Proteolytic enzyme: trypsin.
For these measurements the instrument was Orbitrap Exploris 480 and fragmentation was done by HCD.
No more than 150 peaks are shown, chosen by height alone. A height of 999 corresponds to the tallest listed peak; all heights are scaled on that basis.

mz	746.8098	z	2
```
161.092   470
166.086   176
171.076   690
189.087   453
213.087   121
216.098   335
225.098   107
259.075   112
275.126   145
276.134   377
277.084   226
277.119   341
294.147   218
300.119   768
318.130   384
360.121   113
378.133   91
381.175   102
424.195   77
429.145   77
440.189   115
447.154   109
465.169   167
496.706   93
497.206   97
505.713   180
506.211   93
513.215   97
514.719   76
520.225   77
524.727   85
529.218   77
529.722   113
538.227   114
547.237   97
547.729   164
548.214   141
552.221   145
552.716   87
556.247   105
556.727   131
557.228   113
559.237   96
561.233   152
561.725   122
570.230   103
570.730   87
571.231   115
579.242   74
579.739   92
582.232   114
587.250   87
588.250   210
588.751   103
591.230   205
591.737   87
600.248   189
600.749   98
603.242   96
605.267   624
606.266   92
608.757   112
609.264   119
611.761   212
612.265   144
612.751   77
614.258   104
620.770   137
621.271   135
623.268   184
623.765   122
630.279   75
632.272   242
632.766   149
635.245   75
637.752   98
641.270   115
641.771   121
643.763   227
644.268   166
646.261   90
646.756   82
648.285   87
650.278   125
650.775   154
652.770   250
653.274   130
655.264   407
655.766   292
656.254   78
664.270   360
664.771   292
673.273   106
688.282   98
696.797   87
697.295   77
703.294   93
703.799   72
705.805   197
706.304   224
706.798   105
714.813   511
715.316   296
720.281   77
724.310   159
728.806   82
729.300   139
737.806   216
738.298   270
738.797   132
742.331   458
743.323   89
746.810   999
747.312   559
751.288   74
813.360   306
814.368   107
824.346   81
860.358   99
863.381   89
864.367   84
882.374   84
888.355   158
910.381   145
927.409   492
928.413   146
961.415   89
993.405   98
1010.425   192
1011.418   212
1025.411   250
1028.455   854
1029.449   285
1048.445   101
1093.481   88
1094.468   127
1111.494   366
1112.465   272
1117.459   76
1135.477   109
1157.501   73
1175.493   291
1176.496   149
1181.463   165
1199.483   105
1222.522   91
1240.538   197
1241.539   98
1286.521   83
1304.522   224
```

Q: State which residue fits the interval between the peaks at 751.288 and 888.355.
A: Spacing 137.067 -> histidine (H), residue mass 137.059.

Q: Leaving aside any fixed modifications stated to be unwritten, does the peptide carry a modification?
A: Yes; oxidation on M4.

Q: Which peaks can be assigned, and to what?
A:
parent++	746.81
y9	1028.46
b3-H2O	300.12
b2-H2O	171.08
y5	605.27
parent++ isotope	747.31
parent-CH4SO++	714.81
y8	927.41
a2	161.09
y6	742.33
b2	189.09
b12-H2O++	655.26
b3	318.13
y2-H2O	276.13
y10-CH4SO	1111.49
b12++	664.27
y2-NH3	277.12
int TN	216.10
y7	813.36
parent-CH4SO++ isotope	715.32
b12-H2O++ isotope	655.77
b12++ isotope	664.77
y10	1175.49
y9 isotope	1029.45
parent-NH3++	738.30
b9	1025.41
y11++	652.77
y11-H2O++	643.76
int EM(ox)	277.08
y11	1304.52
y2	294.15
parent-H2O++	737.81
y9-NH3	1011.42
y10++	588.25
b11-H2O++	591.23
y11-CH4SO	1240.54
b11++	600.25
y1	166.09
b4	465.17
y11-H2O++ isotope	644.27
b11-H2O	1181.46
y6-H2O	724.31
b8	888.36
y10 isotope	1176.50
y8 isotope	928.41
y8-NH3	910.38
int HH	275.13
b10-NH3++	548.21
y11-CH4SO++	620.77
y11-CH4SO++ isotope	621.27
parent-NH3++ isotope	738.80
b10++	556.73
y11++ isotope	653.27
int HSSQ	440.19
int TEM(ox)-H2O	360.12
b10++ isotope	557.23
int EM(ox)-H2O	259.08
b11-CH4SO	1135.48
b4-H2O	447.15
int HS	225.10
y7 isotope	814.37
b11	1199.48
y10-CH4SO++	556.25
y10++ isotope	588.75
y3	381.18
b10-CH4SO	1048.45
a8	860.36
b11++ isotope	600.75
y11-CH4SO isotope	1241.54
b9++	513.22
y12++	703.29
y10-NH3++	579.74
y5 isotope	606.27
int TEM(ox)	378.13
b9-CH4SO	961.42
y5-H2O	587.25
b11-H2O++ isotope	591.74
y11-H2O	1286.52
int TNAH	424.20
b7	751.29
y10-H2O++	579.24
y12++ isotope	703.80

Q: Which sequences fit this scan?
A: STEM(ox)TNAHHSSQF
Confidence: 0.99

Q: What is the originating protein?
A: LIM zinc-binding domain-containing protein (RvY_01180-1, A0A1D1UIZ4, Ramazzottius varieornatus), residues 93 to 105.

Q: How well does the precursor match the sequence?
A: The m/z calculates to 746.8097, so the error is +0.1 ppm.

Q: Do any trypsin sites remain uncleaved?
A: None.